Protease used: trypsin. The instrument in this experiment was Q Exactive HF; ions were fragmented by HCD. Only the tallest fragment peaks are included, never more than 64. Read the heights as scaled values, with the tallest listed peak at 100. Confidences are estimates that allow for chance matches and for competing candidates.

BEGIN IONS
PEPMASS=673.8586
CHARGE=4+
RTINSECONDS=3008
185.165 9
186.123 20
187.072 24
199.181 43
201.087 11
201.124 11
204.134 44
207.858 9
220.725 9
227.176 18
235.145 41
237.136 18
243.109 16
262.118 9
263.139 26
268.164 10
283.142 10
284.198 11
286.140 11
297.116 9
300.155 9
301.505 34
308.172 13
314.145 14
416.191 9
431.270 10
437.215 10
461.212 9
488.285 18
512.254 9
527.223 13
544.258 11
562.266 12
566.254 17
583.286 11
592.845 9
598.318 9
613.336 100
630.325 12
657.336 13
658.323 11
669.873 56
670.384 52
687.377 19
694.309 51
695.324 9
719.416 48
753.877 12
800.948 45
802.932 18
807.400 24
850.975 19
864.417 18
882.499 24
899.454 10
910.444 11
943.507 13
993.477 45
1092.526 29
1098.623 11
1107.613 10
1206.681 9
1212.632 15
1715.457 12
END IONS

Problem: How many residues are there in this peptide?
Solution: Length: 26 residues.

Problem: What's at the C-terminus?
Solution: K, that is, lysine.

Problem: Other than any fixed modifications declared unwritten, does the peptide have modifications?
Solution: None to report.

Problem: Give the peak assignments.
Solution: y2 204.134, y6 488.285, y8 687.377, y10 899.454, y13²⁺ 613.336, y14²⁺ 669.873, y15²⁺ 719.416, y16²⁺ 800.948, y19²⁺ 943.507, b2 237.136, b3 308.172, b4 437.215, b5 566.254, b6 694.309, b7 807.400, b8 864.417, b9 993.477, b10 1092.526, y2-H2O 186.123, y7-NH3²⁺ 300.155, b14-H2O²⁺ 753.877, int GE 187.072, int AE 201.087, int VY-CO 235.145, int QGG 243.109, int VY 263.139, int LGI 284.198, int GEV 286.140, int AQGG 314.145

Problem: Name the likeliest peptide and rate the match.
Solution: VHAEEQLGEVYVLGIRPDAQGGGLGK
Est. probability: 0.99
Runners-up: none

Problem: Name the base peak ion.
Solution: You are looking at y13²⁺ at m/z 613.336, which corresponds to the last 13 residues (GIRPDAQGGGLGK), charge 2+.

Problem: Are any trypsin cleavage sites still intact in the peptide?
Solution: Missed sites: 0.

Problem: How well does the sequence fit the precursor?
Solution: The error is +2.7 ppm relative to the theoretical m/z of 673.8568.